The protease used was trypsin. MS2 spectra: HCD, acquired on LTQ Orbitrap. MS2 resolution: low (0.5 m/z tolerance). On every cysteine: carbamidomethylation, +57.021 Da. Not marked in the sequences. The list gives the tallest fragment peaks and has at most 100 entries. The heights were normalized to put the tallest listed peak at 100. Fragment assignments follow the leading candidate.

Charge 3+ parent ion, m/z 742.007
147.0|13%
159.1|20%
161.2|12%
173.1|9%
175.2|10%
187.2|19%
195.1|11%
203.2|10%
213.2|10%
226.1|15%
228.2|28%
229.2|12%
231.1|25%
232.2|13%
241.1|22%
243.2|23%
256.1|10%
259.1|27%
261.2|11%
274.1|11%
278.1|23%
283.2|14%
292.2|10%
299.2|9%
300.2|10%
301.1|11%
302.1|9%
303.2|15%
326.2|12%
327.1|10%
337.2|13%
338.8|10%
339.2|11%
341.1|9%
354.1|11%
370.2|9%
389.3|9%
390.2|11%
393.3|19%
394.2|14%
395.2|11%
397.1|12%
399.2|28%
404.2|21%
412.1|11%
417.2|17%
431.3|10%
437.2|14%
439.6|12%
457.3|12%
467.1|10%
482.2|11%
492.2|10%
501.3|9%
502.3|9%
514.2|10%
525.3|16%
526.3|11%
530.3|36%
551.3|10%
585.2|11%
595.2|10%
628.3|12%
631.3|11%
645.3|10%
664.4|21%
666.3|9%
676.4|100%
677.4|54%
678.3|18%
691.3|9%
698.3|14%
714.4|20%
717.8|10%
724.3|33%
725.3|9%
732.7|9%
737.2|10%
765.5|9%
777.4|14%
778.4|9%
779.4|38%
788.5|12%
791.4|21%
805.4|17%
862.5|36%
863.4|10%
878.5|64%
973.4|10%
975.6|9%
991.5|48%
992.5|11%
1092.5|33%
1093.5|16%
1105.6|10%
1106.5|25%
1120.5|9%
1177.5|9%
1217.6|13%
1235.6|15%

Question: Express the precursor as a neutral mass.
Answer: 2222.999 Da; that is (m/z − 1.00728) times 3.

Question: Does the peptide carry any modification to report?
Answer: None.

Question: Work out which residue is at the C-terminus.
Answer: That is lysine (K).

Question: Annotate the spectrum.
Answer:
m/z 278.1: y2
m/z 393.3: y3
m/z 492.2: y4
m/z 676.4: y6
m/z 791.4: y7
m/z 862.5: y8
m/z 991.5: y9
m/z 1092.5: y10
m/z 724.3: y13(2+)
m/z 259.1: b2
m/z 777.4: b7
m/z 261.2: y2-NH3
m/z 973.4: y9-H2O
m/z 241.1: b2-H2O
m/z 525.3: b5-H2O
m/z 677.4: y6 M+1
m/z 778.4: b7 M+1
m/z 863.4: y8 M+1
m/z 992.5: y9 M+1
m/z 1093.5: y10 M+1

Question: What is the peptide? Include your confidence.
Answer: EELNGSFLNQTEADPSVDMK (99%)

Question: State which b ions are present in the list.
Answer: b2 and b7.

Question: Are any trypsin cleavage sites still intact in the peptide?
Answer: No.

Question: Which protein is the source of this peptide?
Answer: Serine/arginine repetitive matrix protein 2 (Srrm2, Q8BTI8), residues 1310 to 1329.

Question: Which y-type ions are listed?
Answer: y2, y3, y4, y6, y7, y8, y9, y10 and y13.